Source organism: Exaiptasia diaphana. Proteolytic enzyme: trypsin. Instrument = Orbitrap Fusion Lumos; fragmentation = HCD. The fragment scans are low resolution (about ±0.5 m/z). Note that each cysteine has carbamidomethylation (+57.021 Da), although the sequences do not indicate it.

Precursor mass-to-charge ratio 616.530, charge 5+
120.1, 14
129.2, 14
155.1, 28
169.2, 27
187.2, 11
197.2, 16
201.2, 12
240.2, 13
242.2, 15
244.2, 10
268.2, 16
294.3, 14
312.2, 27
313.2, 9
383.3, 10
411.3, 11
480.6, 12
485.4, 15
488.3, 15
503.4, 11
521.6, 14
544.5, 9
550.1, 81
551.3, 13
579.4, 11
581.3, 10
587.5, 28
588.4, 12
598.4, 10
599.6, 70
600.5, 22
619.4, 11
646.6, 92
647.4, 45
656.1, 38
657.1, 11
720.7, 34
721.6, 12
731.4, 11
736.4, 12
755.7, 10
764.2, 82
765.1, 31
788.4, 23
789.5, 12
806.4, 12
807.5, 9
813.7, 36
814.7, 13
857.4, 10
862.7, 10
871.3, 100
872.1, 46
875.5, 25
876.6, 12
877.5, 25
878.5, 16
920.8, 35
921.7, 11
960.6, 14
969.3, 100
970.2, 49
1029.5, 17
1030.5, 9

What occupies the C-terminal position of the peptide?
The residue is arginine (R).

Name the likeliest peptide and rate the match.
KCDVDLGSPGIPVDVSELVGTLKRPSSPR
Confidence: 99%

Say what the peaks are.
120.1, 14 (unknown)
129.2, 14 (unknown)
155.1, 28 (unknown)
169.2, 27 (unknown)
187.2, 11 (unknown)
197.2, 16 (unknown)
201.2, 12 (unknown)
240.2, 13 (unknown)
242.2, 15 (unknown)
244.2, 10 (unknown)
268.2, 16 (unknown)
294.3, 14 (unknown)
312.2, 27 (unknown)
313.2, 9 (unknown)
383.3, 10 (unknown)
411.3, 11 (unknown)
480.6, 12 (unknown)
485.4, 15 (unknown)
488.3, 15 (unknown)
503.4, 11 (b4)
521.6, 14 (y9++)
544.5, 9 (unknown)
550.1, 81 (y10++)
551.3, 13 (unknown)
579.4, 11 (unknown)
581.3, 10 (y16+++)
587.5, 28 (unknown)
588.4, 12 (unknown)
598.4, 10 (unknown)
599.6, 70 (y11++)
600.5, 22 (unknown)
619.4, 11 (unknown)
646.6, 92 (y18+++)
647.4, 45 (unknown)
656.1, 38 (y12++)
657.1, 11 (unknown)
720.7, 34 (y13++)
721.6, 12 (unknown)
731.4, 11 (b6)
736.4, 12 (unknown)
755.7, 10 (unknown)
764.2, 82 (y14++)
765.1, 31 (unknown)
788.4, 23 (b7)
789.5, 12 (b7 isotope)
806.4, 12 (unknown)
807.5, 9 (unknown)
813.7, 36 (y15++)
814.7, 13 (unknown)
857.4, 10 (b8-H2O)
862.7, 10 (unknown)
871.3, 100 (y16++)
872.1, 46 (unknown)
875.5, 25 (b8)
876.6, 12 (b8 isotope)
877.5, 25 (unknown)
878.5, 16 (unknown)
920.8, 35 (y17++)
921.7, 11 (unknown)
960.6, 14 (unknown)
969.3, 100 (y18++)
970.2, 49 (unknown)
1029.5, 17 (b10)
1030.5, 9 (b10 isotope)

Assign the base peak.
The signal at m/z 969.3 corresponds to y18++, namely the last 18 residues (PVDVSELVGTLKRPSSPR), charge 2+.

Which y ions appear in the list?
y9, y10, y11, y12, y13, y14, y15, y16, y17 and y18.